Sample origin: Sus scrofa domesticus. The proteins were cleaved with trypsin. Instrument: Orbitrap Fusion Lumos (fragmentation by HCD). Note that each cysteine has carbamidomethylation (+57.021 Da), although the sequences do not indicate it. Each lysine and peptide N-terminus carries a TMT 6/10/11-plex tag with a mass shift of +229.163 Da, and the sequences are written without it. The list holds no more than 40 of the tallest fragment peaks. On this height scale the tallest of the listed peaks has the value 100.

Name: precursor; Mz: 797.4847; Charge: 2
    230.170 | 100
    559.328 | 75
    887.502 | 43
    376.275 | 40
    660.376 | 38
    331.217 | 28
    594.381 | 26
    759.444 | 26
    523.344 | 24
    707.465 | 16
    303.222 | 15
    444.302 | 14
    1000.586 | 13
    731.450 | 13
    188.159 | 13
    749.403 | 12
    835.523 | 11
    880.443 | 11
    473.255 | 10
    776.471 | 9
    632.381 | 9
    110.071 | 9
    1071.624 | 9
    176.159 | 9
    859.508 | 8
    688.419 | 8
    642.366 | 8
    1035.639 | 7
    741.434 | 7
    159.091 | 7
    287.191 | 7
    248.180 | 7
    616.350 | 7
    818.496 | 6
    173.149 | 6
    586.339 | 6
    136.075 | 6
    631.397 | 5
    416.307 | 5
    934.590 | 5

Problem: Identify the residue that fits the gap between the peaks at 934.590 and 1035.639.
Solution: Subtraction gives 101.049, which matches the residue mass of threonine (T) (101.048).

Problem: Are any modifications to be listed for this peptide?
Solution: No modification to report.

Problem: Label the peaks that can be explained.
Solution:
ion	m/z
y1	376.275
y2	523.344
y3	594.381
y4	707.465
y5	835.523
y6	934.590
y7	1035.639
y9^2+	632.381
b1	331.217
b2	444.302
b3	559.328
b4	660.376
b5	759.444
b6	887.502
b7	1000.586
b8	1071.624
y5-NH3	818.496
b4-H2O	642.366
b5-H2O	741.434
a1	303.222
a2	416.307
a5	731.450
a6	859.508
cleaved tag	230.170

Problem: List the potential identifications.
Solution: TLDTVQLAFK - 99%

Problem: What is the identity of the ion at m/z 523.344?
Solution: Ion y2 is the peak at m/z 523.344: the last 2 residues (FK), charge 1+.

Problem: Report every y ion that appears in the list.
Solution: y1, y2, y3, y4, y5, y6, y7 and y9.

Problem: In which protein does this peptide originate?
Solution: Lysophosphatidylcholine acyltransferase 1 (LPCAT1, A0A8D1EH62), residues 417 to 426 (shared; other genes: 3).

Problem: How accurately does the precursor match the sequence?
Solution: Since the calculated m/z is 797.4844, the error works out to +0.3 ppm.